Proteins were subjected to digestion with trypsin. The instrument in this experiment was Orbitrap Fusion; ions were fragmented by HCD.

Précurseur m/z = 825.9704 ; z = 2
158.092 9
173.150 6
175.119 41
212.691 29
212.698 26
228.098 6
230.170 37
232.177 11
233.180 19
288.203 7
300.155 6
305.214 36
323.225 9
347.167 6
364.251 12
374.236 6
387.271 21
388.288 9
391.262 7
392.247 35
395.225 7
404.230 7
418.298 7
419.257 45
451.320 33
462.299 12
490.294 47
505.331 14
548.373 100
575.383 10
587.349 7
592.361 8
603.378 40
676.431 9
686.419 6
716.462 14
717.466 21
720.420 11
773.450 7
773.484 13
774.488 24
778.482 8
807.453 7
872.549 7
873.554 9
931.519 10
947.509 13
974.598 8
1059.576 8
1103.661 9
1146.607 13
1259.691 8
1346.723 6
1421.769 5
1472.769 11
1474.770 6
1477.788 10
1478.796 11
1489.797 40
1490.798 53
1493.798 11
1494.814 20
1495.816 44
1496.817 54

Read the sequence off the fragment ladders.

The precursor at m/z 825.9704, charge 2+, has a neutral mass of 1649.926 Da.

Reading from the C-terminal end, the y series starts at water plus a proton (19.018):
y1 175.119: +156.101 = R
y2 288.203: +113.084 = L/I
y3 387.271: +99.068 = V
y5 587.349: +200.078 = a gap consistent with A + E
y6 686.419: +99.070 = V
y7 773.450: +87.031 = S
y9 931.519: +158.069 = a gap consistent with A + S, or G + T
y10 1059.576: +128.057 = Q
y11 1146.607: +87.031 = S
y12 1259.691: +113.084 = L/I
Beyond the last y ion, up to the whole peptide (MH+): 391.24 = S with the terminal +304.21

The b series goes from the N-terminus, and its starting value is a proton (1.007):
b1 392.247: +391.240 = S with the terminal +304.21
b2 505.331: +113.084 = L/I
b3 592.361: +87.030 = S
b4 720.420: +128.059 = Q
b5 807.453: +87.033 = S

The complement of y 773.450 lies 71.04 from b 807.453: A

Putting the steps together: [+304.2071]-SLSQSASV<200.078>VLR. This is not a full sequence. Leu and Ile weigh the same, so both are written L.

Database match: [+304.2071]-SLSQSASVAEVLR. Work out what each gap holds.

200.078 Da is AE, whose residues add up to 200.080.
Whole peptide: calculated 1649.927 Da, measured 1649.926.

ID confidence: 99%
Fragment ions: y1 175.119 | y2 288.203 | y3 387.271 | y5 587.349 | y6 686.419 | y7 773.450 | y9 931.519 | y10 1059.576 | y11 1146.607 | y12 1259.691 | b1 392.247 | b2 505.331 | b3 592.361 | b4 720.420 | b5 807.453 | y1-NH3 158.092 | b7-H2O 947.509 | a1 364.251 | VAE internal 300.155 | whole tag 305.214
Apparently also in the isolation window: [+304.2071]-NALLGVTGAPK[+304.2071]/2 at m/z 825.02, with y1 451.320 | b2 490.294 | y2 548.373 | b3 603.378 | y4 676.431 | b4 716.462 | b5 773.484 | b6 872.549